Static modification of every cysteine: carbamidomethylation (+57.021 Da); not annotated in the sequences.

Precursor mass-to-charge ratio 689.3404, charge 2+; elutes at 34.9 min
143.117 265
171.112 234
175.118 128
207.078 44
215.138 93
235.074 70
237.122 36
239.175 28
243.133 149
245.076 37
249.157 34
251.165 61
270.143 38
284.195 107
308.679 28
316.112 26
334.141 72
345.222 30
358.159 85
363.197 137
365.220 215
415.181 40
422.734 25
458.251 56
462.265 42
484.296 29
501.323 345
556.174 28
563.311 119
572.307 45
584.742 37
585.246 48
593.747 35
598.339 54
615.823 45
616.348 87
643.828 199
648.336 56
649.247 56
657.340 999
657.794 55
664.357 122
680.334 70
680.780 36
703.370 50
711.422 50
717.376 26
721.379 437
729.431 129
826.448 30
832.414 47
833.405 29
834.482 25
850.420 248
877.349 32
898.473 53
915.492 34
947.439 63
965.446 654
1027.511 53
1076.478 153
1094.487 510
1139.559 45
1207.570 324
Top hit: AVLEDEGTTVTSR (near certain)
PTMs: none
Formula: C56H96N16O24
Precursor error: -8.8 ppm
Cleavages seen: 10 of 12
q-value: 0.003
Measured neutral mass: 1376.666 Da
Peptide ends: one end was not made by the enzyme
Residues whose order the peaks leave open: A1-V2, T11-S12
Assignments: y9 = 965.446 | y10 = 1094.487 | y7 = 721.379 | y11 = 1207.570 | a2 = 143.117 | y8 = 850.420 | b2 = 171.112 | y10-H2O = 1076.478 | LE internal = 243.133 | y3 = 363.197 | y1 = 175.118 | y6 = 664.357 | y5 = 563.311 | b3 = 284.195 | LE-CO internal = 215.138 | LED internal = 358.159 | p-H2O++ = 680.334 | y9-H2O = 947.439 | y7-H2O = 703.370 | y8-H2O = 832.414 | y4 = 462.265 | ED internal = 245.076

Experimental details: Digest: trypsin. Setup: Orbitrap Fusion Lumos, HCD.